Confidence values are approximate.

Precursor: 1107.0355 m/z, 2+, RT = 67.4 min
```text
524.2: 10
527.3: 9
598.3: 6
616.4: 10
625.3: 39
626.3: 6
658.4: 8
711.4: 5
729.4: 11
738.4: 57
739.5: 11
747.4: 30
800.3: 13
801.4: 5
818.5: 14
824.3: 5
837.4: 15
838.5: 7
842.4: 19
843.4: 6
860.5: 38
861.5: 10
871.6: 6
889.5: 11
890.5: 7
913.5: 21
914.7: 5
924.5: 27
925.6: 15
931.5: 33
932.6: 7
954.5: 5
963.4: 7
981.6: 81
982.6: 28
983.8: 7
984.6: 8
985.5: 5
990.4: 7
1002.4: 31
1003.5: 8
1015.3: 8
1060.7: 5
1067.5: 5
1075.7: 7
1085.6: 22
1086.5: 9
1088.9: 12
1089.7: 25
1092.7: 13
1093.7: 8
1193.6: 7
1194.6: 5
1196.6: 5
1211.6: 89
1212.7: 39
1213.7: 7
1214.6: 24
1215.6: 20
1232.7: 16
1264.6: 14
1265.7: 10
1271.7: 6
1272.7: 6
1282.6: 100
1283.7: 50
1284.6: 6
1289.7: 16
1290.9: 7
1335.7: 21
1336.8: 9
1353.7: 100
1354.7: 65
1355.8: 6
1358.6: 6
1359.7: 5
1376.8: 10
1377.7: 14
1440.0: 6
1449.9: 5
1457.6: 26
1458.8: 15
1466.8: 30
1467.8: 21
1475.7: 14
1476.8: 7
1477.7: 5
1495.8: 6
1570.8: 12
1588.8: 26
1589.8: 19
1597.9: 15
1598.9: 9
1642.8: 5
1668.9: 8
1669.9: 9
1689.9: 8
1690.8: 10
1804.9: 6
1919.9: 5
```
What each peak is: y4 at 524.2 | b6-H2O at 527.3 | b7-H2O at 598.3 | b7 at 616.4 | y5 at 625.3 | y5 M+1 at 626.3 | b8-H2O at 729.4 | y6 at 738.4 | y6 M+1 at 739.5 | b8 at 747.4 | y7 at 837.4 | y7 M+1 at 838.5 | b9-H2O at 842.4 | b9 at 860.5 | b9 M+1 at 861.5 | b10-H2O at 913.5 | y8 at 924.5 | y8 M+1 at 925.6 | b10 at 931.5 | b10 M+1 at 932.6 | y9 at 981.6 | y9 M+1 at 982.6 | b11-H2O at 984.6 | b11 at 1002.4 | b11 M+1 at 1003.5 | b12-H2O at 1085.6 | b12-H2O M+1 at 1086.5 | y11-H2O at 1193.6 | y11 at 1211.6 | y11 M+1 at 1212.7 | b13-H2O at 1214.6 | b13-H2O M+1 at 1215.6 | b13 at 1232.7 | y12-H2O at 1264.6 | b14-H2O at 1271.7 | y12 at 1282.6 | y12 M+1 at 1283.7 | b14 at 1289.7 | b14 M+1 at 1290.9 | y13-H2O at 1335.7 | y13-H2O M+1 at 1336.8 | y13 at 1353.7 | y13 M+1 at 1354.7 | b15-H2O at 1358.6 | b15 at 1376.8 | b16-H2O at 1457.6 | b16-H2O M+1 at 1458.8 | y14 at 1466.8 | y14 M+1 at 1467.8 | b16 at 1475.7 | b16 M+1 at 1476.8 | b17-H2O at 1570.8 | b17 at 1588.8 | b17 M+1 at 1589.8 | y15 at 1597.9 | y15 M+1 at 1598.9 | y16 at 1668.9 | y16 M+1 at 1669.9 | b18 at 1689.9 | b18 M+1 at 1690.8 | b19 at 1804.9 | b20 at 1919.9
Call: ALSGSEAMIAATEGSVITDDFK
Chance of being right: 0.99
Theoretical neutral mass: 2212.0569 Da
Precursor mass error: -0.2 ppm
Matched intensity: 83%
Bonds covered: 14 of 21
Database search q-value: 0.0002
Observed mass: 2212.056 Da
Stretches of unproven order: A1-E6, T12-E13, F21-K22

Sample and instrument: Recorded for this sample: run type: fraction series; organism: Methanosaeta and Candidatus Velamenicoccus archaeovorus (enrichment culture); material: cells; medium: methanogenic medium with limonene as carbon source; extract: 10 000 S pellet (10kS cells); fraction: gel slice 01. Protein digestion was performed with trypsin. How were the spectra acquired? On LTQ Orbitrap Velos, using CID. Fragment masses are of low resolution, good to about 0.5 m/z.